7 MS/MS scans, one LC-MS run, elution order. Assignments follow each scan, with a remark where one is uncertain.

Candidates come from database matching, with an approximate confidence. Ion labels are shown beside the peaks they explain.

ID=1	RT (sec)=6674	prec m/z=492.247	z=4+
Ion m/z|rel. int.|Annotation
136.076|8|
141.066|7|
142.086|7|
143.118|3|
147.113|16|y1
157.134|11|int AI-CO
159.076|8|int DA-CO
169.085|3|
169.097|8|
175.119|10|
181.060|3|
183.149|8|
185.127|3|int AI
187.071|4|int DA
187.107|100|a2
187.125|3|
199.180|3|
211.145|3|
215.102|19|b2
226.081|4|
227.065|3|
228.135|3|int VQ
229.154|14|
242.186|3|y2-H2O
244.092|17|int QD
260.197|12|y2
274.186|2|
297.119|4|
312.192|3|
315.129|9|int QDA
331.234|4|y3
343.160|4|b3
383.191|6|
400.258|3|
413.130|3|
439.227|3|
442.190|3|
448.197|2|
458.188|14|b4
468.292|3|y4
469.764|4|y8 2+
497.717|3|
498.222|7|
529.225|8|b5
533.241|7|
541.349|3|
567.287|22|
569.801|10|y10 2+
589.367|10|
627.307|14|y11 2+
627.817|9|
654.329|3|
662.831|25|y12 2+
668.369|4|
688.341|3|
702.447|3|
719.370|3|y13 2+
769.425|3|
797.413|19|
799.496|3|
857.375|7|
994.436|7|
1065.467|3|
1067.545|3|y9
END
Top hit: N(+0.98)VQDAIADAEQRGEHALK, probability 95%
Cleavages seen: 13 of 17
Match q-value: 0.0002
Protein's organism: Homo sapiens

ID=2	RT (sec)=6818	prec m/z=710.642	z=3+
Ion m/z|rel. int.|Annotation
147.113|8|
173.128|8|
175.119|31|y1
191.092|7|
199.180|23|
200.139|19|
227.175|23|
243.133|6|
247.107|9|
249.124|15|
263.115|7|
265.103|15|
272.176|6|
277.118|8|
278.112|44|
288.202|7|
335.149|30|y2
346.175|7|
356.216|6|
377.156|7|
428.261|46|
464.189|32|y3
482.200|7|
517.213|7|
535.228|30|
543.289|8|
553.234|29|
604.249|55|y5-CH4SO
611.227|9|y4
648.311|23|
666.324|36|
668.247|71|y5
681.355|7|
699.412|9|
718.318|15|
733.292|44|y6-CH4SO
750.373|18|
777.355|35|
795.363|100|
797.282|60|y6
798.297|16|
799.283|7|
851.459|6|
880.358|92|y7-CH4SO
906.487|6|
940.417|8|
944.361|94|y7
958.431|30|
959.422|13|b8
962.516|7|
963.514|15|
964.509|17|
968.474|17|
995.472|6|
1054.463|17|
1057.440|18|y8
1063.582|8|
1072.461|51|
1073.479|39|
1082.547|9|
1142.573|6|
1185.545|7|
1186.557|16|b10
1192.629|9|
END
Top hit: (+43.01)-THNSALEYNIFEGM(+15.99)EC(+57.02)R, probability 50% / anything else, probability 50%

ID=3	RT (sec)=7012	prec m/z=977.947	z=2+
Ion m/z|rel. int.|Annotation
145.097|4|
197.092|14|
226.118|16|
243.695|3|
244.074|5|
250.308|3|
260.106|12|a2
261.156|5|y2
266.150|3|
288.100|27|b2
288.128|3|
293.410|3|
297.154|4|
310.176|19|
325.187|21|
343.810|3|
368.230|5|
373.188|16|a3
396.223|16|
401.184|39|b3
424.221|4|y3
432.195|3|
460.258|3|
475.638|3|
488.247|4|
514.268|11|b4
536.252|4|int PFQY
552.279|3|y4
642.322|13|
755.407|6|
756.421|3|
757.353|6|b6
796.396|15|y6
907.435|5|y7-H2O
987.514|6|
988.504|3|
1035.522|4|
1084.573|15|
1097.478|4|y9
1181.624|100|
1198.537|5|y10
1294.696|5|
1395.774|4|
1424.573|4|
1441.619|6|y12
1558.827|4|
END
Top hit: (+26.02)-TC(+57.02)LLNETGDEPFQYKN, probability 90%
Cleavages seen: 9 of 15
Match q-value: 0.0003

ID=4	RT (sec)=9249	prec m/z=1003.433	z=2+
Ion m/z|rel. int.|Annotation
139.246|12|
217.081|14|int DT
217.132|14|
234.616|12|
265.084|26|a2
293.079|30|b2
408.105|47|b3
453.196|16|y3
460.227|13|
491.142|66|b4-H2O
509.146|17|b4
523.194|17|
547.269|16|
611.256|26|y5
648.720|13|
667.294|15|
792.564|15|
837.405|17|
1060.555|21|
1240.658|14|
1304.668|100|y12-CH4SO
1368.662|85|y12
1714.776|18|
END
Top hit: M(+31.99)EDTEPFSAELLSAMM(+15.99)R, probability 20% / M(+31.99)EDTEPFSAELLSAM(+15.99)MR, probability 15% / anything else, probability 65%

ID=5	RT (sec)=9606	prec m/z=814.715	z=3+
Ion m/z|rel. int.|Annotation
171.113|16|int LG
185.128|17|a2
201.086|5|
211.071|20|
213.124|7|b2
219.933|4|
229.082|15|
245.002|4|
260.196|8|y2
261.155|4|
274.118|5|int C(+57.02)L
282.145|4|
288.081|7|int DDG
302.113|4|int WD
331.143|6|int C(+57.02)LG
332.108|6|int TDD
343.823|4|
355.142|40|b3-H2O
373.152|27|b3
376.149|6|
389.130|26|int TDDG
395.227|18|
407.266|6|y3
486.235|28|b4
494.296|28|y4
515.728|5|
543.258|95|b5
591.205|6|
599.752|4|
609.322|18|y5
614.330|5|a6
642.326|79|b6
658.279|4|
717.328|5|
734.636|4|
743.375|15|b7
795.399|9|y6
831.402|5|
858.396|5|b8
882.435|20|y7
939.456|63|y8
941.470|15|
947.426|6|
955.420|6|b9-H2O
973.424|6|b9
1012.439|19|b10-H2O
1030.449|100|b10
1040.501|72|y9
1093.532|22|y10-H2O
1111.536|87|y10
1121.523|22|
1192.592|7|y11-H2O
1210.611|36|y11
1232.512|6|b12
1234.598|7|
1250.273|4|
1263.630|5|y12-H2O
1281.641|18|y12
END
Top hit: (+26.02)-VSC(+57.02)LGVTDDGMAVATGSWDSFLK, probability 90%
Cleavages seen: 20 of 22
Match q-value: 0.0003

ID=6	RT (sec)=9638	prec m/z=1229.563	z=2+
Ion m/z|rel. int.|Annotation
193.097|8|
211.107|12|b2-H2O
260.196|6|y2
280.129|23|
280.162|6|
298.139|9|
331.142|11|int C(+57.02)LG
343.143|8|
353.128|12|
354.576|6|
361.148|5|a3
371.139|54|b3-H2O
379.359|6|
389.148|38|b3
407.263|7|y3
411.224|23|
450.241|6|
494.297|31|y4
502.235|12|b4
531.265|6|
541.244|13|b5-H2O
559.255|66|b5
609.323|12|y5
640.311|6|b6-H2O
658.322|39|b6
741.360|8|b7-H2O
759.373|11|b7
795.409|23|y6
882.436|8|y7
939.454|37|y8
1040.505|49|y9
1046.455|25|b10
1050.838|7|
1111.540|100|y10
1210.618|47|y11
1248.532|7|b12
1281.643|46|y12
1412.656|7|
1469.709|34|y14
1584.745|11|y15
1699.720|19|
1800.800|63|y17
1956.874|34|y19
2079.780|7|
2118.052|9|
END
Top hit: (+42.01)-VSC(+57.02)LGVTDDGMAVATGSWDSFLK, probability 90%
Cleavages seen: 19 of 22
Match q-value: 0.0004

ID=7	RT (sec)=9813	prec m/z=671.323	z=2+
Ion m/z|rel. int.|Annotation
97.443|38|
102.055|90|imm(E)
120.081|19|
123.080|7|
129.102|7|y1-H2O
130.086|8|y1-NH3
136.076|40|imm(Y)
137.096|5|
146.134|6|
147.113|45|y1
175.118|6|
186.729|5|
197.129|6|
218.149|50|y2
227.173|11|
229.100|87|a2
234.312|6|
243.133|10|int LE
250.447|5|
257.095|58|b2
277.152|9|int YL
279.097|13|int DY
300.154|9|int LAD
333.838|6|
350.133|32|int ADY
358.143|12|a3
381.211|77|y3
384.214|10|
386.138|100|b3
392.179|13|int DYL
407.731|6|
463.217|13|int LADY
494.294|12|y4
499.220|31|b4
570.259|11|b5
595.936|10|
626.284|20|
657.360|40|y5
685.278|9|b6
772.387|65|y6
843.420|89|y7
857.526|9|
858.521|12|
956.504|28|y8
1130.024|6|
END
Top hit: C(+39.99)LELADYLYAK, probability 75% / anything else, probability 25%

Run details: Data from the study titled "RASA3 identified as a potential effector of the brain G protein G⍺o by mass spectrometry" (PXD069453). This one is from Mus musculus. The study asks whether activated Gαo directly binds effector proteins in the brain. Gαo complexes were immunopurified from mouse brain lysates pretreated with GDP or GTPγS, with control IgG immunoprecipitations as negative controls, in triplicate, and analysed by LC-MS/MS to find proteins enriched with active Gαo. The sample: material: whole brain lysate immunoprecipitate; treatment: anti-Gαo IP, GDP; dose: 100 µM nucleotide; extract: gel plug in-gel tryptic digest. The sample was digested using trypsin. Precursors were fragmented using HCD; instrument: Q Exactive Plus.